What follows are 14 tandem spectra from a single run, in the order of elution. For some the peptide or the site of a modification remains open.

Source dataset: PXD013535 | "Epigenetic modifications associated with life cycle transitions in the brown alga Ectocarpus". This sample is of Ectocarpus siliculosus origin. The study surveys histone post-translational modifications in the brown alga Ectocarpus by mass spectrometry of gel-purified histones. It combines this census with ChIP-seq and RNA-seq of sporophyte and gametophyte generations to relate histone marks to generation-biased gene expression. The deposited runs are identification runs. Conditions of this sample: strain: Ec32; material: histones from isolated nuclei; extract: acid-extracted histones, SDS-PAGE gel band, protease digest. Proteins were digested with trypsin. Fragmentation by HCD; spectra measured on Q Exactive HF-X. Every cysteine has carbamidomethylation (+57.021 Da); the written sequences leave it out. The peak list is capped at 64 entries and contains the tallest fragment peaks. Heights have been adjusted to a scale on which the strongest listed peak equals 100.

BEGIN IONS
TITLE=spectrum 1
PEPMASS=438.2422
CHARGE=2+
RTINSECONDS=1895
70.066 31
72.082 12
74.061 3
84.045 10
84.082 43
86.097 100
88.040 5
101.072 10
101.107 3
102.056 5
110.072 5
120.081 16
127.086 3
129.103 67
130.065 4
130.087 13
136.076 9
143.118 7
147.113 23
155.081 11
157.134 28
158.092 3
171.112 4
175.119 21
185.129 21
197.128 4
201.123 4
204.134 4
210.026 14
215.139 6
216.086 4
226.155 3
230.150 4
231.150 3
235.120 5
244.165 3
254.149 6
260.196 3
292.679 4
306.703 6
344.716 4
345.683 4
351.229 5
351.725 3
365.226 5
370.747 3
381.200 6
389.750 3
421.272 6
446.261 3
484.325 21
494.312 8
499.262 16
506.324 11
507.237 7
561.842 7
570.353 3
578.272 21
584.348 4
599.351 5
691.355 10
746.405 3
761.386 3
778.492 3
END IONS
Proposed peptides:
1) ALIACATR (60%)
2) something else (40%)
Fragment annotation: 86.097 = immonium L/I, 157.134 = a2, 185.129 = b2, 175.119 = y1, 578.272 = y5, 691.355 = y6, 507.237 = y4, 74.061 = immonium T, 158.092 = y1-NH3

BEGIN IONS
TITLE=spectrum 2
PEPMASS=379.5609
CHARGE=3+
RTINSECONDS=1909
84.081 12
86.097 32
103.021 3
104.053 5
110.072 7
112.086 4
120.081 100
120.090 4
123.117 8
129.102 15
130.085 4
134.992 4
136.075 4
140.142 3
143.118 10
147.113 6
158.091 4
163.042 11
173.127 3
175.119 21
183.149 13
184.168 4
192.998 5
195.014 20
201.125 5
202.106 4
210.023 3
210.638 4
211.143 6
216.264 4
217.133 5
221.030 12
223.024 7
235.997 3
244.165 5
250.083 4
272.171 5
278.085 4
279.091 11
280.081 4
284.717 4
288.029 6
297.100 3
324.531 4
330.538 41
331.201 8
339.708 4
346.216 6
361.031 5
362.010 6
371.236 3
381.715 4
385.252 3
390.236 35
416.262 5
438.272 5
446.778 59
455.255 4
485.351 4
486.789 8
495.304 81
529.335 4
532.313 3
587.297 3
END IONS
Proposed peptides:
1) FPLTHRLPR (95%)
Mods: none
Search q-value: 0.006
Fragment annotation: 120.081 = immonium F, 495.304 = y8(2+), 446.778 = y7(2+), 330.538 = y8(3+), 390.236 = y6(2+), 86.097 = immonium L/I, 175.119 = y1, 183.149 = PL-CO internal, 486.789 = y8-NH3(2+), 331.201 = y5-NH3(2+), 110.072 = immonium H, 211.143 = PL internal, 217.133 = a2, 272.171 = y2, 339.708 = y5(2+), 112.086 = immonium R-NH3, 158.091 = y1-NH3, 385.252 = y3

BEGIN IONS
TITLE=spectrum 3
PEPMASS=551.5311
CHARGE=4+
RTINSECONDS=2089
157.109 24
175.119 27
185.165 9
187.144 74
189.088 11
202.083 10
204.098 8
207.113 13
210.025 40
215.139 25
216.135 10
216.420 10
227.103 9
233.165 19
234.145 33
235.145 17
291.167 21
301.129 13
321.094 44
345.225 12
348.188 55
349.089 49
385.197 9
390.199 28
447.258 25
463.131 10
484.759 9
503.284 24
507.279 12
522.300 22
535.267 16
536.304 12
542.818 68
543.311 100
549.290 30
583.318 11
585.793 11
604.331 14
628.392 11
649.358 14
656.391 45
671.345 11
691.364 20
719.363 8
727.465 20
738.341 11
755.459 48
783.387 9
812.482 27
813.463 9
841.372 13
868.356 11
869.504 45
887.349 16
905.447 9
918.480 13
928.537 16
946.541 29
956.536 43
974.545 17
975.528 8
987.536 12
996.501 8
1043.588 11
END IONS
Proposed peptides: none found
Seems to contain ions of: RPFAAIVGGSK [z=2] - 234.145 = y2, 291.167 = y3, 348.188 = y4, 447.258 = y5, 656.391 = b6, 755.459 = b7, 812.482 = b8, 869.504 = b9, 946.541 = y10, 956.536 = b10

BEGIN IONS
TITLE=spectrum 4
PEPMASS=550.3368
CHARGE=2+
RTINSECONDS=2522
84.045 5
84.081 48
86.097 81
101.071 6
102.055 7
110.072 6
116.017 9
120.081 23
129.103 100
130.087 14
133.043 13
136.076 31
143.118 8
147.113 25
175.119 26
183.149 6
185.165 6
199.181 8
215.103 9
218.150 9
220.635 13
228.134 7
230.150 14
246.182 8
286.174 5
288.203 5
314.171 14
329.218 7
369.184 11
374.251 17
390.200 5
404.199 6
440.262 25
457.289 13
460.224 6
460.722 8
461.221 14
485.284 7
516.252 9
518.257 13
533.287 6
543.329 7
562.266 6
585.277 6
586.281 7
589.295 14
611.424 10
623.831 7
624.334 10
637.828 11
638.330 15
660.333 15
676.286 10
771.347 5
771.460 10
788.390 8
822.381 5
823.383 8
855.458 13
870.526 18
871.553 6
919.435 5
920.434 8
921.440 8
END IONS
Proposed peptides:
1) TKVCPLLLR (75%)
2) something else (25%)
Fragment annotation: 86.097 = immonium L/I, 84.081 = immonium K-NH3, 175.119 = y1, 870.526 = y7, 230.150 = b2, 133.043 = immonium C(cam), 611.424 = y5, 771.460 = y6, 329.218 = b3, 288.203 = y2

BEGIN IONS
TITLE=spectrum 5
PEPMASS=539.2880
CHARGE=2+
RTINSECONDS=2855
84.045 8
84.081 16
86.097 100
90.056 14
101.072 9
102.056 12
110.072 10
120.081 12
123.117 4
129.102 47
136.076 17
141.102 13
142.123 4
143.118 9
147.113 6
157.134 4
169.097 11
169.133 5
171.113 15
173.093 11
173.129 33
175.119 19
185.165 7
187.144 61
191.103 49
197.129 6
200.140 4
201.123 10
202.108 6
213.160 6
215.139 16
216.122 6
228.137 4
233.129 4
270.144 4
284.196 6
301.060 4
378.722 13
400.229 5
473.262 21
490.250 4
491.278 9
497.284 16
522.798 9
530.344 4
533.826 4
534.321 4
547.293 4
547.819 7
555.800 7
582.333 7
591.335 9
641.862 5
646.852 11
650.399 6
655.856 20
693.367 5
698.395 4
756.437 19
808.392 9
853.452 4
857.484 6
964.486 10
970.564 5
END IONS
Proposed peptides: unidentified

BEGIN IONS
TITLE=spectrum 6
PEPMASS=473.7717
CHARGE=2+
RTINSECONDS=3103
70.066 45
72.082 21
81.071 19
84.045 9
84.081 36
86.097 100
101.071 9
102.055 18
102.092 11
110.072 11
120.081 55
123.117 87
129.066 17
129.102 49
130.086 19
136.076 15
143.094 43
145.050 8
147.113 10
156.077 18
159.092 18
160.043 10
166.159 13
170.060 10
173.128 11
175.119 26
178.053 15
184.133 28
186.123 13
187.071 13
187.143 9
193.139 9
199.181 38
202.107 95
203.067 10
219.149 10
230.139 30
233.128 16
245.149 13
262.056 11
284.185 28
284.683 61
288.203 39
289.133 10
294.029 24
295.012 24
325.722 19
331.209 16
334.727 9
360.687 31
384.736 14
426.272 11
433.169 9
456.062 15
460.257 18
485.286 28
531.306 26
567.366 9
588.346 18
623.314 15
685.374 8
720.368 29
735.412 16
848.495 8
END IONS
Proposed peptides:
1) ILPYGDLR (80%)
2) something else (20%)
Fragment annotation: 86.097 = immonium L/I, 70.066 = immonium P, 288.203 = y2, 199.181 = a2, 360.687 = y6(2+), 720.368 = y6, 175.119 = y1, 623.314 = y5, 136.076 = immonium Y, 433.169 = PYGD internal
Apparently also in the isolation window: AGEEGKLFGSIGVR [z=3] - 129.066 = b2, 331.209 = y3, 588.346 = y6, 735.412 = y7, 848.495 = y8

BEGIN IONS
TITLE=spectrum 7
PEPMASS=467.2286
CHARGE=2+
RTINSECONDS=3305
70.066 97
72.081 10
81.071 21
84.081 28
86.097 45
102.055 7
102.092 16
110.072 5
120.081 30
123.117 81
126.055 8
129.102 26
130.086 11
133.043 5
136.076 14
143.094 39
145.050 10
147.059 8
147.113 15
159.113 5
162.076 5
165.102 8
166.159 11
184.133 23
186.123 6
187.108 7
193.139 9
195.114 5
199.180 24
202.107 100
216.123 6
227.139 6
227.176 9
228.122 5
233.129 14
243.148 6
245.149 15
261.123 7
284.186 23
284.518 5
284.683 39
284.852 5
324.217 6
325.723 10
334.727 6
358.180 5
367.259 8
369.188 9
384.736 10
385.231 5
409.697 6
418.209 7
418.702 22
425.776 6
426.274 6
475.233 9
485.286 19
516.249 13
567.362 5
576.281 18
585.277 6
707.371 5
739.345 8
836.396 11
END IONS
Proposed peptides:
1) SGRTGGGGER (35%)
2) something else (65%)
Fragment annotation: 516.249 = b6, 475.233 = y5, 418.209 = y4, 102.055 = immonium E

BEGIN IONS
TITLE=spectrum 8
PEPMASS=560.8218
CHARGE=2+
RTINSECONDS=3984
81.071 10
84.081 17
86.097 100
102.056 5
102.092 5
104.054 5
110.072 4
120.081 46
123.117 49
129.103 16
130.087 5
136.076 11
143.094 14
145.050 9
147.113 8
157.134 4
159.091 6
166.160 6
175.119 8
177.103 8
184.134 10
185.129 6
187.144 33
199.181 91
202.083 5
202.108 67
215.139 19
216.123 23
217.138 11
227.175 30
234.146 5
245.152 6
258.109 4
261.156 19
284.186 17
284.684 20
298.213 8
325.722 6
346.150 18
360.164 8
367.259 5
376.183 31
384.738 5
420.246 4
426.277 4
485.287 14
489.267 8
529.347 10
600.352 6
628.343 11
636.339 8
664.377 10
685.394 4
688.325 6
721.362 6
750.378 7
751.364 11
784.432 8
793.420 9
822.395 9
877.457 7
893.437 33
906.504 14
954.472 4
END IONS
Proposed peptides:
1) TIIEGFALTR (70%)
2) something else (30%)
Fragment annotation: 86.097 = immonium L/I, 120.081 = immonium F, 187.144 = a2, 215.139 = b2, 906.504 = y8, 664.377 = y6, 793.420 = y7, 175.119 = y1, 102.056 = immonium E

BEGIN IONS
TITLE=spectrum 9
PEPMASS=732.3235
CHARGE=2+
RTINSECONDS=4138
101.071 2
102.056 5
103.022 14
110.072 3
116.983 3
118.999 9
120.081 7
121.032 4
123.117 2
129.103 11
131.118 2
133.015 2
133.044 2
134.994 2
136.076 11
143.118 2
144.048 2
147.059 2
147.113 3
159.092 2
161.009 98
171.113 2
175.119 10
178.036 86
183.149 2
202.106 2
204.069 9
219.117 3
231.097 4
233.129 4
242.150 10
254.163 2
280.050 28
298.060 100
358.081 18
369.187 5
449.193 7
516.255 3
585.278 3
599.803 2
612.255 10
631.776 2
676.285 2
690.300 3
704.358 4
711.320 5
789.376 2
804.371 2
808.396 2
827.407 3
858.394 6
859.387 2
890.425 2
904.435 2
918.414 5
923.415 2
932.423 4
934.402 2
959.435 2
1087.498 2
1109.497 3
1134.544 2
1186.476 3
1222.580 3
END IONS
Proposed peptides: not identified

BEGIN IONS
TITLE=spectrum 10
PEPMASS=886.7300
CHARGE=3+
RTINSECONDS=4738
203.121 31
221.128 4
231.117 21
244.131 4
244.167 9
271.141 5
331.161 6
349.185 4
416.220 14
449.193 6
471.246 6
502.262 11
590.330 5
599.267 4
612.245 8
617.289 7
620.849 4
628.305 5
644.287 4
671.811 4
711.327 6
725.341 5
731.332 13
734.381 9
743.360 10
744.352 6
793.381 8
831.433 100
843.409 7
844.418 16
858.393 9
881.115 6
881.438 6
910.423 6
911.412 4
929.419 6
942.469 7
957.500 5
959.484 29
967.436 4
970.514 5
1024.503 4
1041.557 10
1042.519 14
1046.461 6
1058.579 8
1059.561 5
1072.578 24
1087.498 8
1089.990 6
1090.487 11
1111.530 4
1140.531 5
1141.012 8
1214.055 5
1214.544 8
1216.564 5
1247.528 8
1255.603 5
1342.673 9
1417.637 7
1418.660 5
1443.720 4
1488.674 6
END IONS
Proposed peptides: not identified

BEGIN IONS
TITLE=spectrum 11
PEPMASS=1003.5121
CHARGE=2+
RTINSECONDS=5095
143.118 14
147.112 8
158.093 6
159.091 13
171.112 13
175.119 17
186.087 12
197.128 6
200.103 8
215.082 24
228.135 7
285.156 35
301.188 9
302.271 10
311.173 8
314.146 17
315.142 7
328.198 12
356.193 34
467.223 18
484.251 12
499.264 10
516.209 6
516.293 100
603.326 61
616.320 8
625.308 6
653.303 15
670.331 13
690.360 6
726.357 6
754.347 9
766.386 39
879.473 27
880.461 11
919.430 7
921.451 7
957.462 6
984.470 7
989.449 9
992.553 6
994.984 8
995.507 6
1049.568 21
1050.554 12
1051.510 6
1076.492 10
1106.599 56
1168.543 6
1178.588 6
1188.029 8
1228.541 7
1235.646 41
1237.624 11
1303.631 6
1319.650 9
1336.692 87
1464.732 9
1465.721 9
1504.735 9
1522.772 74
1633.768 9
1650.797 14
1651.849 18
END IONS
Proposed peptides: no peptide assigned

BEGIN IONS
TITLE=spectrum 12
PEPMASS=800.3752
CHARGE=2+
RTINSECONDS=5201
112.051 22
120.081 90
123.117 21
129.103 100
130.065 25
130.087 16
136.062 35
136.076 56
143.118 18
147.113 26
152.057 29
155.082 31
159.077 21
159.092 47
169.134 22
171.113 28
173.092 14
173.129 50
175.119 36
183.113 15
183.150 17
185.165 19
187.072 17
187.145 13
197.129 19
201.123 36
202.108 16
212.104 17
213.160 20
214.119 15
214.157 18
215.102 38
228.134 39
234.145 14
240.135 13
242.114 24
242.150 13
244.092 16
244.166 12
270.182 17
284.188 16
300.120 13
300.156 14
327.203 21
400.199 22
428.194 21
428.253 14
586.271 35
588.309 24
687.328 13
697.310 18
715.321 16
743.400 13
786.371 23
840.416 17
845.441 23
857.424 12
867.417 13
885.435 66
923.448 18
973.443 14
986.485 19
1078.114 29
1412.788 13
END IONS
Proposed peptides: unassigned

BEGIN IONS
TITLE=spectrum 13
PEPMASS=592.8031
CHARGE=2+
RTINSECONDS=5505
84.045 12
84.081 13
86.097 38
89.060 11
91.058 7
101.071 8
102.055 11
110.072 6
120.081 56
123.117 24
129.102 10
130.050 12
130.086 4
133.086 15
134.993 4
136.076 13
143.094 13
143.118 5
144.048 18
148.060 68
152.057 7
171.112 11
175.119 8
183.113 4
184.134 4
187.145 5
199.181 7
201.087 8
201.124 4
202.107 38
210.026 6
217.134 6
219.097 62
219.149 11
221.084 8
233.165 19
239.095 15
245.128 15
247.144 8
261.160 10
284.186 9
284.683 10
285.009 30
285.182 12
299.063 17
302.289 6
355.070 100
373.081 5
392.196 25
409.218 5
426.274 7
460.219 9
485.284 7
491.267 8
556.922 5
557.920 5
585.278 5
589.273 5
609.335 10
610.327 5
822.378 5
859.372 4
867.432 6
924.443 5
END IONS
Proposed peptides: no confident match

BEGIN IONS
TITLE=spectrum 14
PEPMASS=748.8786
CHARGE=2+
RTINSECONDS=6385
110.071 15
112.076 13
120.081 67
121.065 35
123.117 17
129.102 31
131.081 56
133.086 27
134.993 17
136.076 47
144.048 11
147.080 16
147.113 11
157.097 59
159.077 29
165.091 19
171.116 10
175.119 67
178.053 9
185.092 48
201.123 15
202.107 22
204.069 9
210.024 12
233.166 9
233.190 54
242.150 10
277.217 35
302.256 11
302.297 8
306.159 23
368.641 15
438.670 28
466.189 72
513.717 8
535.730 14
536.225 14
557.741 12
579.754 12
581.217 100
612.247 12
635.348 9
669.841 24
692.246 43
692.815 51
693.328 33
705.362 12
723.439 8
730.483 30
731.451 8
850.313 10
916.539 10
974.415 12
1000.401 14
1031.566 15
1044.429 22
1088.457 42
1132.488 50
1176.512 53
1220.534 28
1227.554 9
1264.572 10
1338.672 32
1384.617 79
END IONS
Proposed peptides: unidentified